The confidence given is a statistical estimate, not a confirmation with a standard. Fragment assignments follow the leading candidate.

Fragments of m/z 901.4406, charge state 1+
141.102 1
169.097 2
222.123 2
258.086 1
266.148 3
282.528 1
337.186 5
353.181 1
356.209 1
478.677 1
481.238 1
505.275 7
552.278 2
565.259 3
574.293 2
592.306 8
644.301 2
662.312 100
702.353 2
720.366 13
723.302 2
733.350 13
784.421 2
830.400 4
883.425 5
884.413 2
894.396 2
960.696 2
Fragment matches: 662.312 is y6 | 720.366 is b8 | 733.350 is y7 | 592.306 is b7 | 505.275 is b6 | 883.425 is p-H2O | 337.186 is b4 | 830.400 is y8 | 565.259 is y5 | 266.148 is internal PAP | 884.413 is p-NH3 | 574.293 is b7-H2O | 169.097 is b2 | 644.301 is y6-H2O | 702.353 is b8-H2O | 481.238 is internal PPASQ | 141.102 is a2 | 353.181 is internal PPAS
Plausible peptides:
* APAPPASQY: 0.99
Modifications: none | Chemical formula: C41H60N10O13 | Precursor mass error: -0.9 ppm | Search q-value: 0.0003 | Protein: Breast cancer anti-estrogen resistance protein 1 (BCAR1, P56945) | Location: 91-99 | Measured neutral mass: 900.433 Da

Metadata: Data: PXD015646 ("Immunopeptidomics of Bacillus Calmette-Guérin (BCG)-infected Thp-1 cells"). Recorded for this sample: organism: Homo sapiens infected with Mycobacterium bovis BCG; strain: THP-1; material: macrophage-like cells (PMA-differentiated); treatment: infection with BCG-GFP; extract: HLA class I-bound peptides (W6/32 immunoprecipitation); fraction: pooled odd HPLC fractions. These are peptides measured without any protease digest. Spectra from Orbitrap Fusion Lumos.